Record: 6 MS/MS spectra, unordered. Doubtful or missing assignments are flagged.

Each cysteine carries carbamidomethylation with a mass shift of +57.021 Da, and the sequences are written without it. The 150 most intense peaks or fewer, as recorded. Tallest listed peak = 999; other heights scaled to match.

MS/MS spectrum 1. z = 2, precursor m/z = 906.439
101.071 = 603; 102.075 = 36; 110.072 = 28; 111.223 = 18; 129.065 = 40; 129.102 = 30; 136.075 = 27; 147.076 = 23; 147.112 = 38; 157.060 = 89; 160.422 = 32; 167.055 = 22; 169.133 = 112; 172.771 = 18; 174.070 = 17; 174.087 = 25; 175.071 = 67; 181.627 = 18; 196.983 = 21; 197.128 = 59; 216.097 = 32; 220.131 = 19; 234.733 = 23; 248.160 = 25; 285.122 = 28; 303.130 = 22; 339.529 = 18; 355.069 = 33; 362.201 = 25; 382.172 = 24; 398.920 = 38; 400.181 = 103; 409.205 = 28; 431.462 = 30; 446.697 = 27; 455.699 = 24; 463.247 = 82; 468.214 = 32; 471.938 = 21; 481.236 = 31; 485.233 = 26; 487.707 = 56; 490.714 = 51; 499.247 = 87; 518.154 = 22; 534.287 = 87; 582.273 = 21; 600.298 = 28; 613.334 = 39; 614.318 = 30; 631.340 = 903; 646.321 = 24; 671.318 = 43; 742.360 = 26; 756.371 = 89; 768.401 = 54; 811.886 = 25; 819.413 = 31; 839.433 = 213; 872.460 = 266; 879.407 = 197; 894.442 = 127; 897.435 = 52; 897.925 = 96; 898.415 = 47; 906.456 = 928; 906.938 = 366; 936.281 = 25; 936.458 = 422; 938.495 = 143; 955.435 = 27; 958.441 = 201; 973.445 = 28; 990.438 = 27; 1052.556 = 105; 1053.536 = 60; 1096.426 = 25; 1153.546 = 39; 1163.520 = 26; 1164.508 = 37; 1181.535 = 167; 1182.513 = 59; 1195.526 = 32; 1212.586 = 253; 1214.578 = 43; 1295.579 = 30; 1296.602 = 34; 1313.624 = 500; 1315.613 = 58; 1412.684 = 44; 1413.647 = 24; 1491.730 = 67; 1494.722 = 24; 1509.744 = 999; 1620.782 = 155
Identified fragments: -
Proposed peptide: unassigned

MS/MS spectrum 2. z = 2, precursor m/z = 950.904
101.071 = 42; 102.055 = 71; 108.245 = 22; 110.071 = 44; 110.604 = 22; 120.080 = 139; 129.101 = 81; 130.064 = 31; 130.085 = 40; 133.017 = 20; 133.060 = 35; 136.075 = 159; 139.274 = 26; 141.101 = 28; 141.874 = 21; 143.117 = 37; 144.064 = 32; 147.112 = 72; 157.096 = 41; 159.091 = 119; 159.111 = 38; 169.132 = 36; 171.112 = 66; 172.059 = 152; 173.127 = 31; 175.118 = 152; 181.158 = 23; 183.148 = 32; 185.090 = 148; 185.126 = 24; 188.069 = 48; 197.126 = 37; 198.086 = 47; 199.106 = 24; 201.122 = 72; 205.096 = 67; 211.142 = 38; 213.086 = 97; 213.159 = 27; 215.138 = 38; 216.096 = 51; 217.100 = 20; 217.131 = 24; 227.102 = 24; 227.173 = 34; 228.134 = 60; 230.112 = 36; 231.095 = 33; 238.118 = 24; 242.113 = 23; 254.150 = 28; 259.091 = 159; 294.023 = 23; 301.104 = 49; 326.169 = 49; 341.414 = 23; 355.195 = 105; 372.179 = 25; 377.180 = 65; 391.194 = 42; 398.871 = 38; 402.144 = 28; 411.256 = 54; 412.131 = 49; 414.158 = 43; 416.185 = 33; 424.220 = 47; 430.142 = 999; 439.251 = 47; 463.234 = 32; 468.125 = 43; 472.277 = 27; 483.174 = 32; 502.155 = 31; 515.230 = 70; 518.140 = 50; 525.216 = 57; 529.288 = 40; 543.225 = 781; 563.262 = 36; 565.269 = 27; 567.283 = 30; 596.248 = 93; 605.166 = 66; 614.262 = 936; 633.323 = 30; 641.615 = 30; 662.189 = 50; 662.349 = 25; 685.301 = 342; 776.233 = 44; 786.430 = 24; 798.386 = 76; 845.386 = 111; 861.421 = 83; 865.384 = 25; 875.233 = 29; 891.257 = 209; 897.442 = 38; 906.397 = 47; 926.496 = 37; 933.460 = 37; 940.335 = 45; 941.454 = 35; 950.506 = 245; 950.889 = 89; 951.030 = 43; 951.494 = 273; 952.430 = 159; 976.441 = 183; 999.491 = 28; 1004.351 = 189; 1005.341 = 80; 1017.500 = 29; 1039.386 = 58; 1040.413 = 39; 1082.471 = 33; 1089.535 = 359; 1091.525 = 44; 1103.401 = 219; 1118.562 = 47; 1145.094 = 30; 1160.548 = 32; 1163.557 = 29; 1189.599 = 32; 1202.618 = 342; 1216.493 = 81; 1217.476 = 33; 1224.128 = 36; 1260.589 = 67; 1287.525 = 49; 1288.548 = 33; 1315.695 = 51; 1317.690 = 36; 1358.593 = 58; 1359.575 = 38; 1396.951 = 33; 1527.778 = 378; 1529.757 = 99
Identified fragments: -
Proposed peptide: none found

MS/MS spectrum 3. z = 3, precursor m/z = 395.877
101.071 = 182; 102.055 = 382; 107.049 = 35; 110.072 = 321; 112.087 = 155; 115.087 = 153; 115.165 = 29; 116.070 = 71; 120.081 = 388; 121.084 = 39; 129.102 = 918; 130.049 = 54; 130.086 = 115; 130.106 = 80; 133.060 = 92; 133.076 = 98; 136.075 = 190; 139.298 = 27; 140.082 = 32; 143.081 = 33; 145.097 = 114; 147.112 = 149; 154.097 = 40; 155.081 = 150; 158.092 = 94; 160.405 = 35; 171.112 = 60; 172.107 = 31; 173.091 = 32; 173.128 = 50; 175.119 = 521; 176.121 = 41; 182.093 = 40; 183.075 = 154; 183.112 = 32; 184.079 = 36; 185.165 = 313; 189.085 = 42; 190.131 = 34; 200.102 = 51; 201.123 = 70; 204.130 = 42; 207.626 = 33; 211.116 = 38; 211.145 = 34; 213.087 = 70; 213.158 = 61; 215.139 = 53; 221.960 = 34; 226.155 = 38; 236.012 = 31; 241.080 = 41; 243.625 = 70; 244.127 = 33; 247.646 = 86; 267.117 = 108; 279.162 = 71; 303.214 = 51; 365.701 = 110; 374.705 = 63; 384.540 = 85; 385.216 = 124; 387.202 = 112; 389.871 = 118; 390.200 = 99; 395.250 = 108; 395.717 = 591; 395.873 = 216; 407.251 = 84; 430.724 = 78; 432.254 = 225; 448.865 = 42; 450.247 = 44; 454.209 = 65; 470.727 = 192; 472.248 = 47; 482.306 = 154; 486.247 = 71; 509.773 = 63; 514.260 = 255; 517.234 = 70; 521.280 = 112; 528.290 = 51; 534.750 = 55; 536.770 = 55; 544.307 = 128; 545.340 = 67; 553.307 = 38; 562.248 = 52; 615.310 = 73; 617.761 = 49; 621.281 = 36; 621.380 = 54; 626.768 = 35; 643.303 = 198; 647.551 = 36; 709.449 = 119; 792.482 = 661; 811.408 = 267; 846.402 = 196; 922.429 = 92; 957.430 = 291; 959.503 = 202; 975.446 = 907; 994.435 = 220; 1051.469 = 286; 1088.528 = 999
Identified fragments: -
Proposed peptide: no peptide assigned

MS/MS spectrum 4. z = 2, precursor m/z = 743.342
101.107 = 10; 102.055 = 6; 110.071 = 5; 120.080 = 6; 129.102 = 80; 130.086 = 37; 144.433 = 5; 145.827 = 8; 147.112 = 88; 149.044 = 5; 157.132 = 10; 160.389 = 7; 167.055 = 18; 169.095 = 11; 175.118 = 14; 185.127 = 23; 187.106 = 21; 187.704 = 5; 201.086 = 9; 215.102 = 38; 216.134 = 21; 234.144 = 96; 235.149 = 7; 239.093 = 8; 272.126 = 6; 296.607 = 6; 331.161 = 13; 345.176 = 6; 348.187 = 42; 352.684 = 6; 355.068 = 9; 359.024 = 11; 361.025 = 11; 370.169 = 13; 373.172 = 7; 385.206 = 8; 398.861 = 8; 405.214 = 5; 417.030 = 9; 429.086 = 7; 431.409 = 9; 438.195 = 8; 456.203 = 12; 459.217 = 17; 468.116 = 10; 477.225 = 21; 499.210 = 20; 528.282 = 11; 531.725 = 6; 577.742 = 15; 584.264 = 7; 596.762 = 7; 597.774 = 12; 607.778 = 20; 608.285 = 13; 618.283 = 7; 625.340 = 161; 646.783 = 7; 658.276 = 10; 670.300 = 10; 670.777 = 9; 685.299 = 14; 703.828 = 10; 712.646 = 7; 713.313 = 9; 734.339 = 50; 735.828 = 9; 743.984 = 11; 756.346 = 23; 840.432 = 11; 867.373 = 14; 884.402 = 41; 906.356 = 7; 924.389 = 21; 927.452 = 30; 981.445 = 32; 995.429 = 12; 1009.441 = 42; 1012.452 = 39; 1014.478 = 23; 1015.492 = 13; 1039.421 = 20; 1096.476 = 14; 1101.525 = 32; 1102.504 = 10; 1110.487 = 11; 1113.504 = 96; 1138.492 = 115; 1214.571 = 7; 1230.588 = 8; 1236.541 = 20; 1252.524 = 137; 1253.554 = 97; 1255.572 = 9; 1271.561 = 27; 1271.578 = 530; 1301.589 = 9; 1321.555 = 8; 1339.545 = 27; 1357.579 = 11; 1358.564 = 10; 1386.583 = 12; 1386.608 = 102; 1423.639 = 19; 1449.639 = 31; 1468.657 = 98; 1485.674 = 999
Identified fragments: -
Proposed peptide: unassigned

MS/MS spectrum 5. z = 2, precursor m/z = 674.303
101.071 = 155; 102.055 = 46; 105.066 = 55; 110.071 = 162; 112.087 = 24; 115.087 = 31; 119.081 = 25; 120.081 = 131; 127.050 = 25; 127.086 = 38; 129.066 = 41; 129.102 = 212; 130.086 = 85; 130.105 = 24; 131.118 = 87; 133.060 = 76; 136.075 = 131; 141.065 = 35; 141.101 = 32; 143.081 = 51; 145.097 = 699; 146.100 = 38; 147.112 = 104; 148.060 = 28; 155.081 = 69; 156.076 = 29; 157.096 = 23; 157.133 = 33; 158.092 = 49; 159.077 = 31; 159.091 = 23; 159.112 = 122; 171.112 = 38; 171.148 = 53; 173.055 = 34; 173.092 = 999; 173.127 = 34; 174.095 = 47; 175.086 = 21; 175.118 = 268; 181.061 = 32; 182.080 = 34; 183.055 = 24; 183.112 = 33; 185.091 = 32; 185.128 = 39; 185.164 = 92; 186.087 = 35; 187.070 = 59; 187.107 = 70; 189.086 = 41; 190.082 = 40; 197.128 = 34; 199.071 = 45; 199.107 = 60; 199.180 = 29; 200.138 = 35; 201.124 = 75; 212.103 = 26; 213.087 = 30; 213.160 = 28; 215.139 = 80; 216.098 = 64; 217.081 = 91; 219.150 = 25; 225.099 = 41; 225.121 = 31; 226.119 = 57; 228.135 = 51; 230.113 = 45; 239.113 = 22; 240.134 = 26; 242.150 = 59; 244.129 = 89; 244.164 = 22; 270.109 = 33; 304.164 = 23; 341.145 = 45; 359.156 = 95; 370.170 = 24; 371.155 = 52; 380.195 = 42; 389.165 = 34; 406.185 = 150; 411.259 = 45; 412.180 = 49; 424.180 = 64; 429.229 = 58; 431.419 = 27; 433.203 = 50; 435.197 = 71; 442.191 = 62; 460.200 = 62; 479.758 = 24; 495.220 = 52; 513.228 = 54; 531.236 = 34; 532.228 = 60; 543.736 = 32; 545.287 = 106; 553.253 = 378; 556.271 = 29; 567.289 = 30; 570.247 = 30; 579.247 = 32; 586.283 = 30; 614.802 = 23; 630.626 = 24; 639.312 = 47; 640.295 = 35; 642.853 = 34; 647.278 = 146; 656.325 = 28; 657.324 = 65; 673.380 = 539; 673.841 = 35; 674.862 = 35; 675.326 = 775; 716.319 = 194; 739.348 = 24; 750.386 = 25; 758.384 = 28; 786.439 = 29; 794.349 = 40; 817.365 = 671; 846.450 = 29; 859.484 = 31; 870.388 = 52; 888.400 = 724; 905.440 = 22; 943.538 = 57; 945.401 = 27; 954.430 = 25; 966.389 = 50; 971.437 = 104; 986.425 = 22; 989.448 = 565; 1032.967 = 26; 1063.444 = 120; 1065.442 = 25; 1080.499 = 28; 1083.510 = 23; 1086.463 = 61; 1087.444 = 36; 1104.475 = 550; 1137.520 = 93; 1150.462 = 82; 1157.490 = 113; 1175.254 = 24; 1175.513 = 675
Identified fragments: -
Proposed peptide: no confident match

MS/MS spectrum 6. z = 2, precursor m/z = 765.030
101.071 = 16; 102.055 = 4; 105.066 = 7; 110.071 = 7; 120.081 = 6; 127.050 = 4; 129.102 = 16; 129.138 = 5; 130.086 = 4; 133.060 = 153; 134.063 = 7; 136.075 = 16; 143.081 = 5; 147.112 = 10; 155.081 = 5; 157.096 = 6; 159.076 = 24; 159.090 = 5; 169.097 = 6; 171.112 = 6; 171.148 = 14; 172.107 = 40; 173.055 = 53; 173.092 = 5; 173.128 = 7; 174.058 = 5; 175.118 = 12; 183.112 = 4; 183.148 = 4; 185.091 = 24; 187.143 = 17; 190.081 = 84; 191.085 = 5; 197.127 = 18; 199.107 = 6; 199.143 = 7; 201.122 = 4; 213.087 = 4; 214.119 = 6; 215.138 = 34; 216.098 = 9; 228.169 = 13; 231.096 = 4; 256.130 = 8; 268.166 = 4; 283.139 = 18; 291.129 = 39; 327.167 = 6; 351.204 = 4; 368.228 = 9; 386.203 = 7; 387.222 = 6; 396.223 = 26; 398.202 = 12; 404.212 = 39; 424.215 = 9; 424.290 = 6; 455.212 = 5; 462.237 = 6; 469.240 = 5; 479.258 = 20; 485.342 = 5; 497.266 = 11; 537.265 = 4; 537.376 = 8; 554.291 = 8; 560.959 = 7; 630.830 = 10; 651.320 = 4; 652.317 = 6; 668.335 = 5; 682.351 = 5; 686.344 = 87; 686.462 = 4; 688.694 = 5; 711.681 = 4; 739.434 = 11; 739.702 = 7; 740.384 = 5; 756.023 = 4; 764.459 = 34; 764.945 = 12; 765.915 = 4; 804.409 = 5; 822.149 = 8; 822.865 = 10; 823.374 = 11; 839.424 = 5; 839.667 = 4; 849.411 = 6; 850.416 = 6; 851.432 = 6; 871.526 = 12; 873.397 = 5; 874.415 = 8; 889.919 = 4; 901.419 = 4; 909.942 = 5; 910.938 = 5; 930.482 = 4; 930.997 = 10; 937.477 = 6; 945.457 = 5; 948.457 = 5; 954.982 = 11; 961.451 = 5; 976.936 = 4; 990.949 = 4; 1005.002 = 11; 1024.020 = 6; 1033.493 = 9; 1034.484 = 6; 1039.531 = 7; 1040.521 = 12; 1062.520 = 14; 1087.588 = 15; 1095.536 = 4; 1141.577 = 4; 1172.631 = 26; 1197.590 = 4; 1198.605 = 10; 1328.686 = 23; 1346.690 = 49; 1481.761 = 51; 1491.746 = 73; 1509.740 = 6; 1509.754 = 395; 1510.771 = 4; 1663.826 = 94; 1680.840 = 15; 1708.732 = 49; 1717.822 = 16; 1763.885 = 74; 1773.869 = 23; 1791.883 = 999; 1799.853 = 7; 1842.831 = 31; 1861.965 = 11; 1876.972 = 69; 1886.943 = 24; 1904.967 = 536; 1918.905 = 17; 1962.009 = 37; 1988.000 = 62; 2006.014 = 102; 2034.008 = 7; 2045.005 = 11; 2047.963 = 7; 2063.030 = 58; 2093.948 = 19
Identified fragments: -
Proposed peptide: no confident match

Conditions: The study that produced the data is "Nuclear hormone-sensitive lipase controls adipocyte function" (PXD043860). Species of origin: Homo sapiens. Proteins were subjected to digestion with trypsin. Spectrometer: Q Exactive. Fragments with a clear isotope pattern were recalculated as singly charged ions.